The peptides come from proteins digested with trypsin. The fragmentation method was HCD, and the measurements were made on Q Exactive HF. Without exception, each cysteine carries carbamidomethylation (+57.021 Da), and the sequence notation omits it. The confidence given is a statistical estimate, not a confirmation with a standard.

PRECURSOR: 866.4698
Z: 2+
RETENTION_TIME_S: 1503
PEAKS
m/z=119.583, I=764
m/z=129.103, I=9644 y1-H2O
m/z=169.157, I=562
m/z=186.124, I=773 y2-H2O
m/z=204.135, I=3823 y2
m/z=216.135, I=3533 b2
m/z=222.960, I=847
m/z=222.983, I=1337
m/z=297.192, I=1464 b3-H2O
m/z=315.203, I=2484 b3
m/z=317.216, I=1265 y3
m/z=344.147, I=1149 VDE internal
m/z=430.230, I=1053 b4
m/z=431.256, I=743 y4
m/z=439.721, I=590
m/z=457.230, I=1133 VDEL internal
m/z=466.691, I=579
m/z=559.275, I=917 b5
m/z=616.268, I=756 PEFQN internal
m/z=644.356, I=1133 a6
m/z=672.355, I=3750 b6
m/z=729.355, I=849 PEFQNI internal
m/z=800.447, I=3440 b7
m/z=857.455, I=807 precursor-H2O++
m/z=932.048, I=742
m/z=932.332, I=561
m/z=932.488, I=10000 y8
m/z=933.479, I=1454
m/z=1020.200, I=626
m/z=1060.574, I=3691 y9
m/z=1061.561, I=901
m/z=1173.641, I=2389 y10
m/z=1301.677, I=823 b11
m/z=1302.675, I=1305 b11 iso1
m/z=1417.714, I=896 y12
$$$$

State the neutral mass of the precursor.
1730.925 Da, which is the difference m/z − 1.00728 multiplied by 2.

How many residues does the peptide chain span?
A total of 15 residues.

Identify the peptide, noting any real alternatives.
SKVDELKPEFQNIGK [99%]

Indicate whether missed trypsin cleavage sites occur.
1: after K2.

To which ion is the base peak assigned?
m/z 932.488: y8, the last 8 residues (PEFQNIGK), charge 1+.

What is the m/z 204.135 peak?
The peak at m/z 204.135 is y2: the last 2 residues (GK), charge 1+.

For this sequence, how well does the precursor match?
By calculation the m/z is 866.4674, which means an error of +2.7 ppm.